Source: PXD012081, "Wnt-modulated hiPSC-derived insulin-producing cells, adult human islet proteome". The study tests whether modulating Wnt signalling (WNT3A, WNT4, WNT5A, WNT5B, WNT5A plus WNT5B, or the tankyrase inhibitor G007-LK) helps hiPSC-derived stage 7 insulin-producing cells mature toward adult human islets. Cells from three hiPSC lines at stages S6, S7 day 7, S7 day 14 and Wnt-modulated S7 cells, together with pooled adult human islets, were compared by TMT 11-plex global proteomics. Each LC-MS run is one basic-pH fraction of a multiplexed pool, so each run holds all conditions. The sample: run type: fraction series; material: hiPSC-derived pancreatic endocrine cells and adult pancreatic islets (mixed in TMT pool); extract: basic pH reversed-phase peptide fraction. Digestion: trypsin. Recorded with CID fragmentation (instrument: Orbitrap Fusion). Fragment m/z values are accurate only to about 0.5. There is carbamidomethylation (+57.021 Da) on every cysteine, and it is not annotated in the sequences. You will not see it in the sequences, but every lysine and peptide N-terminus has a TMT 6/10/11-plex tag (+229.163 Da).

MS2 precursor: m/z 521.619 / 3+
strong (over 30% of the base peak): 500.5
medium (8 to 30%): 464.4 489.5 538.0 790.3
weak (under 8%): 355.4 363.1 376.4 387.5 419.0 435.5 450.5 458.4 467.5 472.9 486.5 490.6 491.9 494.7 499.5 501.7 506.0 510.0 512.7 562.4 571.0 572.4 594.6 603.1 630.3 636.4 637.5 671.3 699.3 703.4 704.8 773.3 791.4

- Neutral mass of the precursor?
  With 1.00728 as the proton mass, (m/z − 1.00728) × 3 = 1561.835 Da.

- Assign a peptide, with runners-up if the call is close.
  {"EASICHM[Oxidation]LK": 0.99}

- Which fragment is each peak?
  376.4 (y1), 464.4 (b6^2+), 467.5 (y5^2+), 489.5 (y2), 490.6 (y2 iso1), 538.0 (b7^2+), 630.3 (b4), 636.4 (y3), 637.5 (y3 iso1), 790.3 (b5), 791.4 (b5 iso1)

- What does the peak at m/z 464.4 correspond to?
  It is b6^2+ at m/z 464.4: the first 6 residues (EASICH), charge 2+.

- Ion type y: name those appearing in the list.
  y1, y2, y3 and y5.

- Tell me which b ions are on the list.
  b4, b5, b6 and b7.

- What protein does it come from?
  Peripheral plasma membrane protein CASK (CASK, O14936), residues 62 to 70.